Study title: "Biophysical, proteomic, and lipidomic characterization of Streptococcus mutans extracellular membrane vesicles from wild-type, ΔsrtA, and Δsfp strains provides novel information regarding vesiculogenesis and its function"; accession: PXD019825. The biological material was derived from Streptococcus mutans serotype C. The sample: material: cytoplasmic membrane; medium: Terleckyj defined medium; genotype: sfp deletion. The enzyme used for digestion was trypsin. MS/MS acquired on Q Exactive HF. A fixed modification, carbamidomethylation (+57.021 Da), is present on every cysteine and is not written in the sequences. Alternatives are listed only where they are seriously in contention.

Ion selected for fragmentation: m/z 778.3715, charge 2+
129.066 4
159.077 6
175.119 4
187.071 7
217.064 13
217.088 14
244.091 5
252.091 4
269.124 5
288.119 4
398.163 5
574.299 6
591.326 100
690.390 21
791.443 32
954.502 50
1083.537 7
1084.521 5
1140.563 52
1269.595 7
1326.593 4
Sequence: GATGEGEYTVPFTAR (confidence 99%)
Modifications: none
Error: -1.9 ppm
Backbone bonds with an ion: 9 of 14
Protein: DNA-directed RNA polymerase subunit beta' (rpoC, Q8DS47)
Location: 998-1012
Neutral mass: 1554.728 Da
Assigned peaks:
129.066	b2
159.077	internal-TG
175.119	y1
187.071	internal-GE
244.091	internal-GEG
269.124	b4-18
288.119	internal-TGE
398.163	b5-18
574.299	y5-17
591.326	y5
690.390	y6
791.443	y7
954.502	y8
1083.537	y9
1140.563	y10
1269.595	y11